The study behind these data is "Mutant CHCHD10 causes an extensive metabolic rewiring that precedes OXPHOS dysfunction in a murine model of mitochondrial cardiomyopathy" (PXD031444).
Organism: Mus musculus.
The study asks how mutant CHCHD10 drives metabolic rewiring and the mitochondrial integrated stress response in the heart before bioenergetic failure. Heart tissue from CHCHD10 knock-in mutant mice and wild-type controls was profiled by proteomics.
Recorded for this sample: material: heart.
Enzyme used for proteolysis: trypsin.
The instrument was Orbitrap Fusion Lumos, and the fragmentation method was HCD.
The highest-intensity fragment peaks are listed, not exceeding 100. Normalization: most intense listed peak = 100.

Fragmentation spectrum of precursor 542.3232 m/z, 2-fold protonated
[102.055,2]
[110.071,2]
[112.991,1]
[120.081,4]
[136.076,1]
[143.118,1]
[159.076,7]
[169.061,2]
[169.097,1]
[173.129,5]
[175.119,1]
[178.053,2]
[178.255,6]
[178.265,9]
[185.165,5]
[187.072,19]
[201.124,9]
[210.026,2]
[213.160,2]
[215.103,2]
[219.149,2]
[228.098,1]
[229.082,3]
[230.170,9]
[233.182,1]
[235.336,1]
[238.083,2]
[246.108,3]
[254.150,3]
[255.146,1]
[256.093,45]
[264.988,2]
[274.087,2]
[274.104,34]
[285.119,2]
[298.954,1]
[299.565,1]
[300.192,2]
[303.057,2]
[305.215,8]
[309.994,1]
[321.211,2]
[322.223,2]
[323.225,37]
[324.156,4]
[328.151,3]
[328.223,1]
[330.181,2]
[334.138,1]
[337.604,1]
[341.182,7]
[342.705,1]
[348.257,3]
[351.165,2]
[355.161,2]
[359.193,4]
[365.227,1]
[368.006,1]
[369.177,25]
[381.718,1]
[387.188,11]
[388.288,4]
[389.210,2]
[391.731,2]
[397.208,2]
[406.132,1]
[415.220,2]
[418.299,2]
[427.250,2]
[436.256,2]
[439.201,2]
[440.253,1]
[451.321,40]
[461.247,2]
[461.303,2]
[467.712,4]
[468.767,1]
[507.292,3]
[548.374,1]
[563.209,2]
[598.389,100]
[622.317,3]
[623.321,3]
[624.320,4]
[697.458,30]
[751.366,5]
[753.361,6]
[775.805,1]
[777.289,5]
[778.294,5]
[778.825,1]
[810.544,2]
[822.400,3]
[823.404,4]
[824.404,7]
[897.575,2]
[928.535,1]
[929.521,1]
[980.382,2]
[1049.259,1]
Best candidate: DASLVFK(+304.21)
Estimated confidence: 0.95
Error: +2.0 ppm
Matched intensity: 61%
Backbone bonds with an ion: 5 of 6
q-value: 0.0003
Identified fragments: 120.081 [immonium F]; 159.076 [a(2)]; 169.061 [b(2)-H2O]; 173.129 [internal SL-CO]; 185.165 [internal LV-CO]; 187.072 [b(2)]; 201.124 [internal SL]; 213.160 [internal LV]; 246.108 [a(3)]; 256.093 [b(3)-H2O]; 274.104 [b(3)]; 300.192 [internal SLV]; 305.215 [tag ion]; 359.193 [a(4)]; 369.177 [b(4)-H2O]; 387.188 [b(4)]; 451.321 [y(1)]; 598.389 [y(2)]; 697.458 [y(3)]; 810.544 [y(4)]; 897.575 [y(5)]